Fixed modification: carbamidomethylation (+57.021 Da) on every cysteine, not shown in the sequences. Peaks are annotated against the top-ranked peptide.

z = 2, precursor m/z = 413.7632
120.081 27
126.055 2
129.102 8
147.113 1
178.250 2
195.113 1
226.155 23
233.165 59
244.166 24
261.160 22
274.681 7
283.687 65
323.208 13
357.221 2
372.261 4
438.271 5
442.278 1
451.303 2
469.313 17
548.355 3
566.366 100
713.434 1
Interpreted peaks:
- y1+ +K, 147.11
- y2+ +P, 244.17
- y3+ +K, 372.26
- y4+ +P, 469.31
- y5+ +P, 566.37
- y5++, 283.69
- y6+ +F, 713.43
- y6++, 357.22
- b2+ +LF, 261.16
- y1-H2O+, 129.10
- y2-H2O+, 226.16
- y4-H2O+, 451.30
- a2+, 233.17
- int PP, 195.11
- int PPK, 323.21
- imm F, 120.08
Peptide candidates:
#1 LFPPKPK	50%
#2 IFPPKPK	50%
The sequence fits with Ile and with Leu.

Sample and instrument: Taxon: Homo sapiens. Proteolytic enzyme: trypsin. The spectra come from Orbitrap Fusion Lumos, and fragmentation was by HCD.